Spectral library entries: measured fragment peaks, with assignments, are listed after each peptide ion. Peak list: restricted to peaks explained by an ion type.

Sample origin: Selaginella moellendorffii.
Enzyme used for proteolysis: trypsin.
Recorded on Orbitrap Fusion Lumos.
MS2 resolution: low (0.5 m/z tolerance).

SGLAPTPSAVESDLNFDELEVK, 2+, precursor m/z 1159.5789
881.7,5.9 b10
896.7,32.7 y16^2
996.0,100.0 y18^2
1031.2,35.7 y19^2
1308.8,11.6 y11
1437.9,17.0 y12
1439.0,7.2 y12 13C
1440.1,8.4 b15
1608.0,10.4 y14
1990.3,7.0 y18
Estimated probability: 99%

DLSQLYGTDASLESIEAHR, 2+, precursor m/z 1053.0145
712.6,31.1 y6
841.7,17.6 y7
895.9,31.7 y16^2
976.7,18.2 b9-NH3
993.8,35.3 b9
994.8,26.3 b9 13C
1023.8,21.0 y9-H2O
1041.7,71.0 y9
1042.8,27.6 y9 13C
1112.9,48.8 y10
1227.9,40.5 y11
1229.1,20.9 y11 13C
1328.8,31.6 y12
1385.9,100.0 y13
1386.9,31.8 y13 13C
1549.0,55.4 y14
1550.1,29.1 y14 13C
Estimated probability: 99%

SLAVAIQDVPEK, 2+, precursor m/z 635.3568
272.3,9.8 b3
371.3,10.2 b4
373.4,100.0 y3
374.2,18.8 y3 13C
442.4,12.6 b5
472.4,13.6 y4
535.6,17.3 y10^2
555.5,12.6 b6
587.7,7.4 y5
626.2,42.0 precursor-H2O^2
715.5,31.6 y6
716.3,10.2 y6 13C
798.6,15.1 b8
828.6,36.6 y7
829.7,14.4 y7 13C
879.7,20.2 b9-H2O
880.7,9.4 b9-H2O 13C
897.7,99.4 b9
898.8,48.8 b9 13C
899.7,66.7 y8
900.6,22.9 y8 13C
998.8,13.7 y9
999.8,8.7 y9 13C
1069.9,19.0 y10
1070.8,11.5 y10 13C
Estimated probability: 99%

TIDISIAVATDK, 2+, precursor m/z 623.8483
434.3,12.8 y4
530.5,11.1 b5
604.4,39.2 y6
614.5,100.0 precursor-H2O^2
696.5,11.4 b7-H2O
804.7,29.0 y8
805.6,10.9 y8 13C
813.6,11.2 b8
1032.8,49.8 y10
1033.9,33.4 y10 13C
Estimated probability: 95%

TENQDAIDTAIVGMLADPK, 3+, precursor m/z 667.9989
244.2,7.5 y2
359.2,18.4 y3
521.3,9.9 b10-H2O^2
587.1,24.0 b11^2
636.6,26.6 b12^2
656.0,15.4 b13-H2O^2
659.4,16.1 b6
730.7,18.4 b14^2
731.6,27.3 y7
732.6,9.4 y7 13C
772.5,9.7 b7
787.0,27.5 b15^2
822.7,100.0 b16^2
830.6,14.0 y8
831.6,4.7 y8 13C
877.5,13.9 y17-H2O^2
886.8,4.2 y17^2
1059.8,12.4 b10
1172.8,6.1 b11
Estimated probability: 99%